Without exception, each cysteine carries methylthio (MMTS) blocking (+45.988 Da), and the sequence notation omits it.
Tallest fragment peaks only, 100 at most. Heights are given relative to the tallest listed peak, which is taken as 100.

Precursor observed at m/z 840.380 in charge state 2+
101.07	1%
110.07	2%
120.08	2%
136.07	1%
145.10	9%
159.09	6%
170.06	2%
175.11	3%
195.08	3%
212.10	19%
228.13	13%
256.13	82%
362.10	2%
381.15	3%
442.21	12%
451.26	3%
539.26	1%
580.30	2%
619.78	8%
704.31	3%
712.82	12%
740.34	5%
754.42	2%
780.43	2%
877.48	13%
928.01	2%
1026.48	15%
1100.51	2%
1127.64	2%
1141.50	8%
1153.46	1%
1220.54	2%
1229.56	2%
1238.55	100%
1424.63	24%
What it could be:
- (+26.02)-TQWPDCPSLEYIR	likely, 70%
Measured neutral mass: 1678.745 Da
Annotated peaks: {"immonium Q": 101.07, "immonium Y": 136.07, "immonium W": 159.09, "a2": 228.13, "b2": 256.13, "b3": 442.21, "b4": 539.26, "y10(2+)": 619.78, "y11-NH3(2+)": 704.31, "y11(2+)": 712.82, "y6": 780.43, "y7": 877.48, "y8": 1026.48, "y9": 1141.50, "y10-H2O": 1220.54, "y10": 1238.55, "y11": 1424.63}

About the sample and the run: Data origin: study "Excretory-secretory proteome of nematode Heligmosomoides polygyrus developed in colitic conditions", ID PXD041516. Species sampled: Heligmosomoides polygyrus bakeri. Sample details: material: excretory-secretory products; time: L4 stage (6 days post infection). The protease used was trypsin. Tandem mass spectra were obtained on LTQ Orbitrap Elite.